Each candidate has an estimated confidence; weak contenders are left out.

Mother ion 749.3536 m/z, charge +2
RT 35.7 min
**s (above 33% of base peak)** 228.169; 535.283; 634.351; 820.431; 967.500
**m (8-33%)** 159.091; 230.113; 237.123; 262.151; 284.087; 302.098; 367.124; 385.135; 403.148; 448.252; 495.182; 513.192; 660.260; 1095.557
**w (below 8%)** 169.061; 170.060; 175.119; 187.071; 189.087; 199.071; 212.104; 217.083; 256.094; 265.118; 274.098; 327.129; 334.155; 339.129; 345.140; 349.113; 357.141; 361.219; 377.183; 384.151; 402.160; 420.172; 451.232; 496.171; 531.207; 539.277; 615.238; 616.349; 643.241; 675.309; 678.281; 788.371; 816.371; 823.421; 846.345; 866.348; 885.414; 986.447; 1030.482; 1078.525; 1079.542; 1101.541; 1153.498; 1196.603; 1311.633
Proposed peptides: {"EGDTQFWVSSVSR": "almost certain"}
Cleavages seen: 11 of 12
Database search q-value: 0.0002
Protein match: CD109 antigen (CD109, A0A3Q2H3X2)
Measured neutral mass: 1496.693 Da
Order not fixed by the main ion series: E1-G2
Labelled peaks: {"159.091": "Imm-W", "169.061": "b2-18", "175.119": "y1", "187.071": "b2", "189.087": "internal DT-28", "199.071": "internal DT-18", "212.104": "internal TQ-18", "217.083": "internal DT", "230.113": "internal TQ", "262.151": "y2", "284.087": "b3-18", "302.098": "b3", "327.129": "internal DTQ-18", "334.155": "internal FW", "345.140": "internal DTQ", "361.219": "y3", "377.183": "internal TQF", "385.135": "b4-18", "402.160": "internal GDTQ", "403.148": "b4", "448.252": "y4", "513.192": "b5-18", "531.207": "b5", "535.283": "y5", "539.277": "y9-18(2+)", "634.351": "y6", "660.260": "b6-18", "820.431": "y7", "846.345": "b7-18", "967.500": "y8", "1078.525": "y9-17", "1095.557": "y9", "1196.603": "y10", "1311.633": "y11"}

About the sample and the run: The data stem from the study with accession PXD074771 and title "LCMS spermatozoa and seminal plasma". Sample origin: Equus caballus. Experimental condition: material: spermatozoa (semen pellet). Digest: trypsin. Acquired on Q Exactive HF with HCD.